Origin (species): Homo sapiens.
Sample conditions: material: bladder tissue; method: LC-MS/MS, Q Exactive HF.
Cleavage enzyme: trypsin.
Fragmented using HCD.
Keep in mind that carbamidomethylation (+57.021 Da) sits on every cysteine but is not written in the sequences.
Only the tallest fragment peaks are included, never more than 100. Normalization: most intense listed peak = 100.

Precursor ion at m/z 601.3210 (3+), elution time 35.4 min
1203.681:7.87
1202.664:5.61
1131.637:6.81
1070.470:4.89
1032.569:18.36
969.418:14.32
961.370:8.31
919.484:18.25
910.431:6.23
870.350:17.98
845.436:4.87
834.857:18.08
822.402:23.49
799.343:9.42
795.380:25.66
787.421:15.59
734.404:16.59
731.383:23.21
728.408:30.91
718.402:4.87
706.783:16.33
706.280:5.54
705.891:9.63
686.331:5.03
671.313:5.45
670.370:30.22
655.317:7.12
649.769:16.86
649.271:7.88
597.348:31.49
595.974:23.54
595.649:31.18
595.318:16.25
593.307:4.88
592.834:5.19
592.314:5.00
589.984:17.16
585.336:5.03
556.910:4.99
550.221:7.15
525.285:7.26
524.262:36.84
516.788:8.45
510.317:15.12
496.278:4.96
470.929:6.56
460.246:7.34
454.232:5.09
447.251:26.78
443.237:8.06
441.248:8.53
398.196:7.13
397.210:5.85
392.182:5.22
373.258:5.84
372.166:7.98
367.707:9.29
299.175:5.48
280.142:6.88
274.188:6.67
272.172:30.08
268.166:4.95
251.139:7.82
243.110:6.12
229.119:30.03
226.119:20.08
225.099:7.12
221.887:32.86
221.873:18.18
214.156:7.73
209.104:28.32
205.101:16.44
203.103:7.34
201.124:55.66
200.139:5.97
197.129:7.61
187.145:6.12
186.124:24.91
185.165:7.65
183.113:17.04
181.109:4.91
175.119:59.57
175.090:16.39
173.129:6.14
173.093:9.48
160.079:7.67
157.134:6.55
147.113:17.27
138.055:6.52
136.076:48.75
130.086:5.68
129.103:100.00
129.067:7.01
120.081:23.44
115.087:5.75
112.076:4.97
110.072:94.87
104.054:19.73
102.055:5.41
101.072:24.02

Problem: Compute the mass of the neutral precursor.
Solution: 1800.941 Da, where the mass equals 3 times (m/z − 1.00728).

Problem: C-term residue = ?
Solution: R = arginine.

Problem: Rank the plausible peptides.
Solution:
  EVYAHAVLGQHSHVVR, probability 0.99

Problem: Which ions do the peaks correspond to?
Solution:
immonium H 110.072
y1 175.119
a2 201.124
immonium Y 136.076
y5 597.348
prec-NH3^3 595.649
y12^2 670.370
b2 229.119
immonium Q 101.072
y9 1032.569
y8 919.484
y6 734.404
prec-H2O^3 595.318
y14^2 787.421
y4 510.317
y13^2 705.891
y6^2 367.707
y9^2 516.788
int(YAH) 372.166
y8^2 460.246
y14^3 525.285
int(AHA) 280.142
y10 1131.637
y2 274.188
y13^3 470.929
y3 373.258
y11 1202.664
y5^2 299.175
b6 671.313
a1 102.055
b3 392.182
y11-H2O^2 592.834
y7-NH3 845.436